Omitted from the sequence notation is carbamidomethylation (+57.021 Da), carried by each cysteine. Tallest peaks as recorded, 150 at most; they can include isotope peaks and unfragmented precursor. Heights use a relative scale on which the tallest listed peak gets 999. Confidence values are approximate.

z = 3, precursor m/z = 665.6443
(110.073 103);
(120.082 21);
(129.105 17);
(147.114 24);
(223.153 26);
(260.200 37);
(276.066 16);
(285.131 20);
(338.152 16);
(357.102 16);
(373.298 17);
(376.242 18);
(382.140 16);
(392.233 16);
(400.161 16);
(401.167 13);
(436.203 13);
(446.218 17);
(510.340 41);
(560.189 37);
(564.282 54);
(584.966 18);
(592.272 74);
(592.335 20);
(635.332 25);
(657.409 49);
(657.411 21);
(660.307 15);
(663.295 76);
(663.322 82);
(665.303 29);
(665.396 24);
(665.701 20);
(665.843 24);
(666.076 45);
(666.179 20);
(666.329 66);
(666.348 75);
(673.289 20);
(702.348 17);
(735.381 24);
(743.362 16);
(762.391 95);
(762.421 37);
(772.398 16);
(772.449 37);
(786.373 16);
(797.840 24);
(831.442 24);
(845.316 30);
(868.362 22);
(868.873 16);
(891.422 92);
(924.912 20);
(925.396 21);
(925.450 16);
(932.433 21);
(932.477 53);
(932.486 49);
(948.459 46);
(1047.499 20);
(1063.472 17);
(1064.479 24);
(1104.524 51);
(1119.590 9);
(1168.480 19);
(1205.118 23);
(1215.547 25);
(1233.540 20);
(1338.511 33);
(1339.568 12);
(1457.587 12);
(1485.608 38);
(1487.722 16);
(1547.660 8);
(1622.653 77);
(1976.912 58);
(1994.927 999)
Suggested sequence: [Gln->pyro-Glu]-QLTEHAVEGDCDFHILK (near certain, 99%)
Mods: cyclisation to pyroglutamate on the N-terminus | Calculated monoisotopic mass: 1993.9204 Da | Mass error: -4.7 ppm | Cleavages seen: 12 of 16 | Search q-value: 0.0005 | From protein: Alpha-2-HS-glycoprotein (Ahsg, P29699) | Location: 104-120 | Neutral mass: 1993.911 Da | Residues whose order the peaks leave open: Q1-H5
Peak assignments:
* 110.073 = immonium H
* 120.082 = immonium F
* 147.114 = y1
* 260.200 = y2
* 400.161 = internal DFH
* 401.167 = internal VEGD
* 446.218 = b8^2
* 510.340 = y4
* 564.282 = a5
* 592.272 = b5
* 657.409 = y5
* 663.322 = b6
* 702.348 = y12^2
* 762.391 = b7
* 772.449 = y6
* 868.362 = b15^2
* 891.422 = b8
* 924.912 = b16^2
* 932.477 = y7
* 948.459 = b9
* 1047.499 = y8
* 1063.472 = b10
* 1104.524 = y9
* 1215.547 = y10-18
* 1233.540 = y10
* 1338.511 = b12
* 1485.608 = b13
* 1622.653 = b14

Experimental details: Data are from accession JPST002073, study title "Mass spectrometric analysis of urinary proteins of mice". Source organism: Mus musculus. The sample: material: urine. The digesting enzyme was trypsin. The peptides were measured on TripleTOF 5600.